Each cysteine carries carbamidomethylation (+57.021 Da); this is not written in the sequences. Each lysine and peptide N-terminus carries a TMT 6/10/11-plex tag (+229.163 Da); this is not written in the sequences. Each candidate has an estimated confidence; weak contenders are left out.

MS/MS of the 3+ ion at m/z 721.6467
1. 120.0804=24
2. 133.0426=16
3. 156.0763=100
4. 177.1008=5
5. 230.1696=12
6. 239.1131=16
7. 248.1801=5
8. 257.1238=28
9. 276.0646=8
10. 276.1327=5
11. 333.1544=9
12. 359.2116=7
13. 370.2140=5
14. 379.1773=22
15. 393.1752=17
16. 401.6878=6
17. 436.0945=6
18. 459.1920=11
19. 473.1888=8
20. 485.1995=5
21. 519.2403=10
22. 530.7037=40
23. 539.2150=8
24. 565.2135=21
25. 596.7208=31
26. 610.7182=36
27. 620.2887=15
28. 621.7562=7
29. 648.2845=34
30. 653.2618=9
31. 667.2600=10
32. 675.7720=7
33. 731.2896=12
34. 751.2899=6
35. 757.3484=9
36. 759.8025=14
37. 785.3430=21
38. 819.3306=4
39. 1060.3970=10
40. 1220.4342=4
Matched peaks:
ion	m/z
immonium F	120.0804
immonium C(cam)	133.0426
y1	156.0763
whole tag	230.1696
y2-H2O	239.1131
y2	257.1238
CD internal	276.0646
FQ internal	276.1327
QGF internal	333.1544
b1	359.2116
b4++	393.1752
CDC internal	436.0945
b5++	473.1888
b2	519.2403
b6++	530.7037
b7++	610.7182
a3	620.2887
b3	648.2845
b8++	667.2600
b9++	731.2896
b10-NH3++	751.2899
a4	757.3484
b10++	759.8025
b4	785.3430
b6	1060.3970
b7	1220.4342
Suggested sequence: ECEHCDCLQGFQLTH (confidence 99%)
Calculated mass: 2161.9182 Da | Matched intensity: 77% | Bond coverage: 12 of 14 | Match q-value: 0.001 | Source protein: Tubulin beta-6 chain (TUBB6, Q9BUF5) | Residues: 123-137 | Taxon: Homo sapiens | Cleavage: one end was not made by the enzyme | Stretches of unproven order: F11-L13

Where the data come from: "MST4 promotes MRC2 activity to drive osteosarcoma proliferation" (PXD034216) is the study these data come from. Sample organism: Homo sapiens. Enzyme: trypsin. Fragment spectra were generated by HCD and measured on Orbitrap Fusion.